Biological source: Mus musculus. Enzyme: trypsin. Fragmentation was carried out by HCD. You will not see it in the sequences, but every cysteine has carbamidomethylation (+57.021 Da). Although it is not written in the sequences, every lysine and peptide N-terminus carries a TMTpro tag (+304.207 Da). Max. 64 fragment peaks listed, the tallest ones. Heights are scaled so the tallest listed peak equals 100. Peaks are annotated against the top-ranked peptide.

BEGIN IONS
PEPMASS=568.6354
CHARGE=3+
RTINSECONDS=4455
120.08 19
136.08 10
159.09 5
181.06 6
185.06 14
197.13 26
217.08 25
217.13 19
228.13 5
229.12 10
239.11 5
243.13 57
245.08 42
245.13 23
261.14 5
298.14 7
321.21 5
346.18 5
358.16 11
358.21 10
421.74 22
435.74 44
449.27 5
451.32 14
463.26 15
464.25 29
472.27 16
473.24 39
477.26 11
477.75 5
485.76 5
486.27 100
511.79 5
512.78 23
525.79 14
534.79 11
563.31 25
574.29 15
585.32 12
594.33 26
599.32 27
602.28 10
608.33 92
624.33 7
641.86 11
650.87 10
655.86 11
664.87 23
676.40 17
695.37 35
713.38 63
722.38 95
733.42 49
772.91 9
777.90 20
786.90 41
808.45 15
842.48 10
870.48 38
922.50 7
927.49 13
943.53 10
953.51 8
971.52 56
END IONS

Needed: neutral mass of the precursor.
The m/z less the proton mass (1.00728), all multiplied by 3, is 1702.884 Da.

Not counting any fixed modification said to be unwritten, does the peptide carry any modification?
No, nothing to report.

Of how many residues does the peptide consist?
Peptide length = 13 residues.

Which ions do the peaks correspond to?
261.14: y2 +EL
449.27: b2 +SG
563.31: b3 +N
676.40: b4 +L
733.42: b5 +G
870.48: b6 +H
435.74: b6 2+
971.52: b7 +T
486.27: b7 2+
534.79: b8 2+ +P
608.33: b9 2+ +F
664.87: b10 2+ +L
722.38: b11 2+ +D
786.90: b12 2+ +E
243.13: y2-H2O
358.16: y3-H2O
953.51: b7-H2O
477.26: b7-H2O 2+
477.75: b7-NH3 2+
525.79: b8-H2O 2+
599.32: b9-H2O 2+
655.86: b10-H2O 2+
713.38: b11-H2O 2+
777.90: b12-H2O 2+
842.48: a6
943.53: a7
217.08: int(DE-CO)
217.13: int(PF-CO)
228.13: int(NL)
229.12: int(LD)
239.11: int(HT)
245.08: int(DE)
245.13: int(PF)
346.18: int(TPF)
358.21: int(PFL)
473.24: int(PFLD)
602.28: int(PFLDE)
120.08: immonium F

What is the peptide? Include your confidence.
1) SGNLGHTPFLDEL	99%

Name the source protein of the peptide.
Cytochrome b-c1 complex subunit 2, mitochondrial (Uqcrc2, Q9DB77), residues 441 to 453.